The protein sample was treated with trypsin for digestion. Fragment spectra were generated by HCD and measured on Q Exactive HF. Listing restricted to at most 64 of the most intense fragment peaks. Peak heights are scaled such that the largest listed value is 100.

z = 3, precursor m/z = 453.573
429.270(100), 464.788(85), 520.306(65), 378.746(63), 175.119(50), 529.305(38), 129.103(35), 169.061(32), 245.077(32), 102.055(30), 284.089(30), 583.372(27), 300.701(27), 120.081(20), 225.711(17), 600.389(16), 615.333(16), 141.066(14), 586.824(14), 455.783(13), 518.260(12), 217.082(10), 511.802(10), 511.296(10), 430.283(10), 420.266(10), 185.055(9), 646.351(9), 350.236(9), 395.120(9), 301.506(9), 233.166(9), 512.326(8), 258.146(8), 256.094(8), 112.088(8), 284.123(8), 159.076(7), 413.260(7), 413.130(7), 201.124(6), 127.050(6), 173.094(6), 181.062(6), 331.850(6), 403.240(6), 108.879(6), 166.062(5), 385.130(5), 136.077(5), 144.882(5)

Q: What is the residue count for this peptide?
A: The peptide has 13 residues.

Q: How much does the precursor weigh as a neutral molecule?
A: The m/z less the proton mass (1.00728), all multiplied by 3, is 1357.697 Da.

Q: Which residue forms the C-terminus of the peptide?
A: Arginine (R)

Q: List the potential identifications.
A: EGDEATGVAVVRR
Certainty: 0.99
Other contenders: none

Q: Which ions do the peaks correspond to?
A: a(1) at 102.055; imm(R-17) at 112.088; a(2) at 159.076; b(2)-18 at 169.061; int(AT) at 173.094; y(1) at 175.119; int(DE-28) at 217.082; int(DE) at 245.077; int(TGV) at 258.146; b(3)-18 at 284.089; y(5)^2 at 300.701; y(6)^2 at 350.236; y(7)^2 at 378.746; b(4)-18 at 413.130; y(3)-17 at 413.260; y(8)-18^2 at 420.266; y(8)^2 at 429.270; y(3) at 430.283; y(9)-18^2 at 455.783; y(9)^2 at 464.788; y(4)-17 at 512.326; y(10)-18^2 at 520.306; y(10)^2 at 529.305; y(5)-17 at 583.372; y(11)^2 at 586.824; y(5) at 600.389; y(12)^2 at 615.333

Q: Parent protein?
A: Chaperonin GroEL (groL, A0ABY6IDB0), residues 433 to 445.

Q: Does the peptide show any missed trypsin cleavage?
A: Yes, 1; the enzyme did not cut after R12.

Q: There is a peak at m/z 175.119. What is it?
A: mz=175.119; ion=y(1); description=the last residue (R), charge 1+

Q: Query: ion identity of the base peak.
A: m/z 429.270 represents y(8)^2, namely the last 8 residues (TGVAVVRR), charge 2+.